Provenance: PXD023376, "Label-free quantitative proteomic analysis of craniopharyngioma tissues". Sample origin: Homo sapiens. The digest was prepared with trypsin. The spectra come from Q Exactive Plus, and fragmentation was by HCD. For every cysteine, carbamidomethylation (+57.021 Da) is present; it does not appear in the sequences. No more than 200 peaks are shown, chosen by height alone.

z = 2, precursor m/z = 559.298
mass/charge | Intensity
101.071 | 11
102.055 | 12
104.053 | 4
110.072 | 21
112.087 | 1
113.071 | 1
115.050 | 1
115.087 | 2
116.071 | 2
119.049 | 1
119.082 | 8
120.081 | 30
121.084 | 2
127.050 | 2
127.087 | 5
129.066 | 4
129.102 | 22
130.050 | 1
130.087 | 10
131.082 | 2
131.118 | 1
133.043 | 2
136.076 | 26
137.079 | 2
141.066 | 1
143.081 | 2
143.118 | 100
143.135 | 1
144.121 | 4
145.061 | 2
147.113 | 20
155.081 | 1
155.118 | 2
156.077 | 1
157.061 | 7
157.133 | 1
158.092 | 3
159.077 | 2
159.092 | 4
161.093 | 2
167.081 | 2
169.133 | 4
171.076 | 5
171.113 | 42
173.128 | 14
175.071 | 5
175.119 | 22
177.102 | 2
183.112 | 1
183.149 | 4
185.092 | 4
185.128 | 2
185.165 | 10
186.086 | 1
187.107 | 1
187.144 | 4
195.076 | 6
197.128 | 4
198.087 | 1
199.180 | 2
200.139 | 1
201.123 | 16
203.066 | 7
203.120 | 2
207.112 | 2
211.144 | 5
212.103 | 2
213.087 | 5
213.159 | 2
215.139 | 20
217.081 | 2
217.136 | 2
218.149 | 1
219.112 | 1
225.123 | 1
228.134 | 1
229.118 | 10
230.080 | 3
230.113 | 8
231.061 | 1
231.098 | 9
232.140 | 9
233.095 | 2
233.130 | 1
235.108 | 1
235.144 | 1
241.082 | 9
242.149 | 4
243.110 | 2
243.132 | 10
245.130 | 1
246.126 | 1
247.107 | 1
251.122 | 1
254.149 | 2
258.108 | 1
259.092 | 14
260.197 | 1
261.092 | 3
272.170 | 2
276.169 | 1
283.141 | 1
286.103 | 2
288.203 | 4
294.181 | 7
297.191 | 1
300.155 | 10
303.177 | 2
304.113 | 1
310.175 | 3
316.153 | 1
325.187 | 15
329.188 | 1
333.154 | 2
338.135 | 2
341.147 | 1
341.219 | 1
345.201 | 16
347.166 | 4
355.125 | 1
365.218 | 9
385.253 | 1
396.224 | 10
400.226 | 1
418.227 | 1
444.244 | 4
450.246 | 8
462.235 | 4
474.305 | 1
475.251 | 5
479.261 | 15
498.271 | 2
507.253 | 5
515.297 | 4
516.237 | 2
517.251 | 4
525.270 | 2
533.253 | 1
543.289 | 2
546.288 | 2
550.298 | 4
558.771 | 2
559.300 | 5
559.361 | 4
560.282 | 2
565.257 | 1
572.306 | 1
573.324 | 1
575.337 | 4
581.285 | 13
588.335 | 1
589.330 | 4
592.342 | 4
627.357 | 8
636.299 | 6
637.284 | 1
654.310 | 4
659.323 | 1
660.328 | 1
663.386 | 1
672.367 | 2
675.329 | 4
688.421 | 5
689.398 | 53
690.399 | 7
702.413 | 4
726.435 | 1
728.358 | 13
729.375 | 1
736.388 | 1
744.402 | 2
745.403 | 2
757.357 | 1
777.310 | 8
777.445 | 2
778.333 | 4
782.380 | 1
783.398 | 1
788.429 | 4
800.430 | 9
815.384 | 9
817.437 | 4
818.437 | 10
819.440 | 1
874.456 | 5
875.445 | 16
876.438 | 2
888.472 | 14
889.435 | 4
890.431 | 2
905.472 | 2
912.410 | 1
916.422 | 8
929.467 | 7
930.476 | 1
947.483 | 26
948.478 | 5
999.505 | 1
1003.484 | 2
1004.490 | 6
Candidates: {"AVEEPLNAFK": "99%"}
Elemental formula: C51H80N12O16
Matched intensity: 42%
From protein: Leukocyte surface antigen CD47 (CD47, Q08722)
Position in protein: 305-314
Species: Homo sapiens
Neutral mass: 1116.581 Da
Annotation: 147.11 [y1], 294.18 [y2], 365.22 [y3], 479.26 [y4], 592.34 [y5], 689.40 [y6], 345.20 [y6^2+], 818.44 [y7], 947.48 [y8], 171.11 [b2], 300.16 [b3], 129.10 [y1-H2O], 130.09 [y1-NH3], 276.17 [y2-H2O], 462.24 [y4-NH3], 672.37 [y6-NH3], 800.43 [y7-H2O], 929.47 [y8-H2O], 143.12 [a2], 550.30 [parent-H2O^2+], 559.30 [parent^2+], 325.19 [internal-PLN], 333.15 [internal-NAF], 396.22 [internal-PLNA], 543.29 [internal-PLNAF], 102.06 [Imm-E], 120.08 [Imm-F], 121.08 [Imm-F isotope], 144.12 [a2 isotope], 690.40 [y6 isotope], 819.44 [y7 isotope], 930.48 [y8-H2O isotope], 948.48 [y8 isotope]